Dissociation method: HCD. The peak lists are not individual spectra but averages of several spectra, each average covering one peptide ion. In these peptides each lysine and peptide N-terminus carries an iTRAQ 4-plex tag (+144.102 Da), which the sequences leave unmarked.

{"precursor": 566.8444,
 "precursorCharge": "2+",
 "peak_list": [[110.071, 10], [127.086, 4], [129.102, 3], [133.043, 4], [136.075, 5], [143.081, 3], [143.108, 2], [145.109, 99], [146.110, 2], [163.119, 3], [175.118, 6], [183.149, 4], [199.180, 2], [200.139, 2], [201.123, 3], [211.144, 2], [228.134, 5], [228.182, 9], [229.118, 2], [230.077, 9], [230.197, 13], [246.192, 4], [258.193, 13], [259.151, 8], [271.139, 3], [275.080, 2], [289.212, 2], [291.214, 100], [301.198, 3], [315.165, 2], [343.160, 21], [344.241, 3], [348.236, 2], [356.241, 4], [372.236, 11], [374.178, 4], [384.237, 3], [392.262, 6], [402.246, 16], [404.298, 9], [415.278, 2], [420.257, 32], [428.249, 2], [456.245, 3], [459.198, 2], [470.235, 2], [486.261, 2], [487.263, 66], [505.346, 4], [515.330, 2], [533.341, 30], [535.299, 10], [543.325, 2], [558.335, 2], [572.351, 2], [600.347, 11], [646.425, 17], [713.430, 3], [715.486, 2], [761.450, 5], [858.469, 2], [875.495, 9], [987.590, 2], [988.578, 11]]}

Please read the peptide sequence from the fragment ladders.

For precursor m/z 566.8444 and charge 2+: neutral mass 1131.674 Da.

Starting from water plus a proton (19.018), the y series reads from the C-terminus:
y1 291.214: +272.196 = K(+144.10)
y2 420.257: +129.043 = E
y3 533.341: +113.084 = L/I
y4 646.425: +113.084 = L/I
y5 761.450: +115.025 = D
y6 875.495: +114.045 = N
Last y -> MH+ (whole peptide): 257.19 = L/I with the terminal +144.10

Reading from the N-terminal end, the b series starts at a proton (1.007):
b1 258.193: +257.186 = L/I with the terminal +144.10
b2 372.236: +114.043 = N
b3 487.263: +115.027 = D
b4 600.347: +113.084 = L/I
b5 713.430: +113.083 = L/I
Between the last b ion and the whole peptide (MH+ - H2O): 401.24 = a gap, perhaps E + K(+144.10)

The sequence assigned to this spectrum is LNDILEK, and its computed mass is 1131.674 Da. The masses do not tell L from I, so that choice is not read from the ladders.

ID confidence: very high
Fragment ions: {"291.214": "y1", "420.257": "y2", "533.341": "y3", "646.425": "y4", "761.450": "y5", "875.495": "y6", "258.193": "b1", "372.236": "b2", "487.263": "b3", "600.347": "b4", "713.430": "b5", "402.246": "y2-18", "515.330": "y3-18", "858.469": "y6-17", "470.235": "b3-17", "230.197": "a1", "344.241": "a2", "572.351": "a4", "558.335": "precursor-17^2", "201.123": "int DI-28", "229.118": "int DI", "230.077": "int ND", "343.160": "int NDI", "456.245": "int NDIL", "145.109": "intact tag", "146.110": "intact tag 13C"}